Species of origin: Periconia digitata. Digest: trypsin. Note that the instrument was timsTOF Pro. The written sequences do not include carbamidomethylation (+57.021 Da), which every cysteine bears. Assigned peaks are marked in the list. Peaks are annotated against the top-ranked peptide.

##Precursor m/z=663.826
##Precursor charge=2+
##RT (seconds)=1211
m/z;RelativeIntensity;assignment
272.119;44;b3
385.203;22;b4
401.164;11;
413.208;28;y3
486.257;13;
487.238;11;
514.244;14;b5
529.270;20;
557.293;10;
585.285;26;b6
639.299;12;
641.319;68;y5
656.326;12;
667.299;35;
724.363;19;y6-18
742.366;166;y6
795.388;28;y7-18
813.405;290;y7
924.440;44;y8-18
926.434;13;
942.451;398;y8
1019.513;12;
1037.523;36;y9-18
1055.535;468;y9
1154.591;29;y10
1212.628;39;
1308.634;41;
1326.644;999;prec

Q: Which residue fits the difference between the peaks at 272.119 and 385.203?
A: The gap is 113.084, which matches leucine or isoleucine (L/I), residue mass 113.084.

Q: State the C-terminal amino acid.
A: K (lysine).

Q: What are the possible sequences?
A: DGVIEATIDHEK (secure, 99%)

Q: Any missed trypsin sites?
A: No.

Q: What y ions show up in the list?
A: y3, y5, y6, y7, y8, y9 and y10.

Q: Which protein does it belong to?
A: PCI domain-containing protein (PDIGIT_LOCUS7693, A0A9W4UER1), residues 410 to 421.